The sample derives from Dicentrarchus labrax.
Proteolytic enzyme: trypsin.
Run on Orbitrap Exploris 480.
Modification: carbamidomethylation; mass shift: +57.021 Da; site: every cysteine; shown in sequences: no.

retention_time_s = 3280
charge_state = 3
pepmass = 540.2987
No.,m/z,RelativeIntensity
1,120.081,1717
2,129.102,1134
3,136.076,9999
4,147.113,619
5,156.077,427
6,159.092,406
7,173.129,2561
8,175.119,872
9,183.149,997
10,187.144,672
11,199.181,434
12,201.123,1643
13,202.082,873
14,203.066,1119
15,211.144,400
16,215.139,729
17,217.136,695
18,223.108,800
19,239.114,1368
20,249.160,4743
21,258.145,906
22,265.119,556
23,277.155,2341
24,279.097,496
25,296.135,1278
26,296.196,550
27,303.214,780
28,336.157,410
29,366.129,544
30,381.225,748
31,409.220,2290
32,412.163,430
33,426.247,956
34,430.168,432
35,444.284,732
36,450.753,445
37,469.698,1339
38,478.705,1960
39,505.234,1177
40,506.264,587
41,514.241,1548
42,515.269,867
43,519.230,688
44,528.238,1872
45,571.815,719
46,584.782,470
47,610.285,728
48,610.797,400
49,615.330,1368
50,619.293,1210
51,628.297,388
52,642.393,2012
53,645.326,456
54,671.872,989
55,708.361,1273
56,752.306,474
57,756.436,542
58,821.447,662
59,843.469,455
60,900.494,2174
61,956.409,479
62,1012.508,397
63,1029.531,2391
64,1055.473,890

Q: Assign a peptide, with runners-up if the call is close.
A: LYLSIEGSNPIEKR (almost certain, 99%)

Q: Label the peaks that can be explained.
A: 136.076 (imm Y) | 249.160 (a2) | 173.129 (internal LS-CO) | 1029.531 (y9) | 277.155 (b2) | 900.494 (y8) | 642.393 (y5) | 201.123 (internal LS) | 615.330 (y11²⁺) | 183.149 (internal PI-CO) | 671.872 (y12²⁺) | 258.145 (internal EK) | 202.082 (internal SN) | 175.119 (y1) | 515.269 (y9²⁺) | 303.214 (y2) | 571.815 (y10²⁺) | 506.264 (y9-H2O²⁺) | 756.436 (y6) | 843.469 (y7) | 450.753 (y8²⁺) | 211.144 (internal PI) | 1012.508 (y9-NH3)

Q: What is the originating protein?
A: Fibronectin (fn1b, A0A8C4NUH6), residues 1029 to 1042.